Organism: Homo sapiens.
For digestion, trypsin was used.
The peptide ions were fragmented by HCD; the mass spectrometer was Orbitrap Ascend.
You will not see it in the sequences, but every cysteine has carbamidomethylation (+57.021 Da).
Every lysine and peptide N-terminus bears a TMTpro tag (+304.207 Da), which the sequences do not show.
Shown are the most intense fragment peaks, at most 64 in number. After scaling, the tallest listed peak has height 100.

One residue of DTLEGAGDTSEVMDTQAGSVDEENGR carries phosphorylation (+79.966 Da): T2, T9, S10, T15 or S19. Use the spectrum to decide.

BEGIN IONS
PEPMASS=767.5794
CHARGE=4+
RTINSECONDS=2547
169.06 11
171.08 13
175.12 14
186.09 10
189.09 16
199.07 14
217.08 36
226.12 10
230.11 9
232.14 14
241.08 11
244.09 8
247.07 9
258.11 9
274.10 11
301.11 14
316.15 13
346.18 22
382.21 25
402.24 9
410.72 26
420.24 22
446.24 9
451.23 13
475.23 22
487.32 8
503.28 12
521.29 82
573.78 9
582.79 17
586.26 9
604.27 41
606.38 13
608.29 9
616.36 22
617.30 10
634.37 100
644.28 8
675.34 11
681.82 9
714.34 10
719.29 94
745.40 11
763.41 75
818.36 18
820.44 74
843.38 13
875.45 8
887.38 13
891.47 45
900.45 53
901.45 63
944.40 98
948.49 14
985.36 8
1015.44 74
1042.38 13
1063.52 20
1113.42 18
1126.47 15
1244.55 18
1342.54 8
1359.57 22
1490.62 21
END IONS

Modification at S19 explains y8 at 985.36, y9 at 1042.38 and y10 at 1113.42; modification at T15 does not. Supporting ion data: y8 at 985.36, y9 at 1042.38 and y10 at 1113.42. Fit: S19, not S10. Putting the modification on S19 matches y8 at 985.36, y9 at 1042.38 and y10 at 1113.42; putting it on T9 does not. The modification is assigned to S19: DTLEGAGDTSEVMDTQAGS[Phospho]VDEENGR.

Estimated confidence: 99%
Fragment matches:
175.12 y1
232.14 y2
346.18 y3
475.23 y4
604.27 y5
719.29 y6
818.36 y7
985.36 y8
1042.38 y9
1113.42 y10
420.24 b1
521.29 b2
634.37 b3
763.41 b4
820.44 b5
891.47 b6
948.49 b7
1063.52 b8
586.26 y5-H2O
887.38 y8-H3PO4
944.40 y9-H3PO4
1015.44 y10-H3PO4
1244.55 y12-H3PO4
1359.57 y13-H3PO4
1490.62 y14-H3PO4
503.28 b2-H2O
616.36 b3-H2O
745.40 b4-H2O
606.38 a3
171.08 internal TS-H2O
186.09 internal GAG
189.09 internal TS
199.07 internal DT-H2O
217.08 internal DT
230.11 internal TQ
244.09 internal EN
247.07 internal MD
258.11 internal EGA
274.10 internal GDT
301.11 internal ENG
316.15 internal SEV